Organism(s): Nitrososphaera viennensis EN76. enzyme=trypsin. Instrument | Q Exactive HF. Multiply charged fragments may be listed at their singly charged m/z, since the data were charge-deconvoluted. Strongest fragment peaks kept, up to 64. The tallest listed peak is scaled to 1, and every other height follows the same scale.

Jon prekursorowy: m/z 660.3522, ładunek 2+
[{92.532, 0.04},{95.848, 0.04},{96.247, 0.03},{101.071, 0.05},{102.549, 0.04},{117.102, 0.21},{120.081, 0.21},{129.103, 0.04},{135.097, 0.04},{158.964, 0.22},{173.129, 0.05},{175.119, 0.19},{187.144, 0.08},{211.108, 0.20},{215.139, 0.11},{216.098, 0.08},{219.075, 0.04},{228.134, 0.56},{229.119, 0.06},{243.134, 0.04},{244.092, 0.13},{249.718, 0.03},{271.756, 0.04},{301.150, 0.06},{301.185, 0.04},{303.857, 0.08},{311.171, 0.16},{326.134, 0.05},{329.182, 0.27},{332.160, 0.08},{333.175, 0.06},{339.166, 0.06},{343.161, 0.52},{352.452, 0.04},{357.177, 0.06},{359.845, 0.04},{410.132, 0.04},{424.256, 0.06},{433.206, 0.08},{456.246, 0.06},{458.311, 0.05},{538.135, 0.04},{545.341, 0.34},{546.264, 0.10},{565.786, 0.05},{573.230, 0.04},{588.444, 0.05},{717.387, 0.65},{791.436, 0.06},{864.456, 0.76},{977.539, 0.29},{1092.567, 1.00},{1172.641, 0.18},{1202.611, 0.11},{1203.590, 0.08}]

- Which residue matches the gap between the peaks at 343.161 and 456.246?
  The interval measures 113.085 and matches leucine or isoleucine (L/I), residue mass 113.084.

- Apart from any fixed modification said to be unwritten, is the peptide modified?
  No, there is none to report.

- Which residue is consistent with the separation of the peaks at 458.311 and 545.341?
  The distance between the peaks is 87.030, which fits the residue mass of serine (S), 87.032.

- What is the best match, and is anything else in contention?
  VQDLFGDSGLLR (0.99)

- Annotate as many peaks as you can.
  Q immonium 101.07
F immonium 120.08
y1 175.12
b2-NH3 211.11
internal-QD-CO 216.10
b2 228.13
internal-DL 229.12
internal-QD 244.09
b3-NH3 326.13
b3 343.16
internal-QDL 357.18
internal-DLFG 433.21
b4 456.25
y4 458.31
y5 545.34
y7 717.39
y8 864.46
y9 977.54
y10 1092.57
y11-H2O 1202.61
y11-NH3 1203.59

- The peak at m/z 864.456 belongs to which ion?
  Ion y8 is the peak at m/z 864.456: the last 8 residues (FGDSGLLR), charge 1+.

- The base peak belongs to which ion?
  The signal at m/z 1092.567 is annotated y10: the last 10 residues (DLFGDSGLLR), charge 1+.